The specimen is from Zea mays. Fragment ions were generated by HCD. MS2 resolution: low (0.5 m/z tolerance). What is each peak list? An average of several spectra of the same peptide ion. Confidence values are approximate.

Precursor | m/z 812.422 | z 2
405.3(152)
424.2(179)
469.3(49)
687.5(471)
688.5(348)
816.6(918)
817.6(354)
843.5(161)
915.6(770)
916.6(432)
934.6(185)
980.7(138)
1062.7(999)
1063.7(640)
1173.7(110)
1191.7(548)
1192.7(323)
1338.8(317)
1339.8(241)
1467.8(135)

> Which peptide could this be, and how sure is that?
GVEFEFVEEVVGRK (99%)

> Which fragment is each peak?
| m/z | ion |
|---|---|
| 687.5 | y6 |
| 816.6 | y7 |
| 915.6 | y8 |
| 1062.7 | y9 |
| 1191.7 | y10 |
| 1338.8 | y11 |
| 1467.8 | y12 |
| 469.3 | b8++ |
| 1173.7 | y10-H2O |
| 405.3 | a4 |
| 817.6 | y7 M+1 |
| 916.6 | y8 M+1 |
| 1063.7 | y9 M+1 |
| 1192.7 | y10 M+1 |
| 1339.8 | y11 M+1 |

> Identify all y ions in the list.
y6, y7, y8, y9, y10, y11 and y12.

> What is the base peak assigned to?
The ion y9 gives the peak at m/z 1062.7; it corresponds to the last 9 residues (FVEEVVGRK), charge 1+.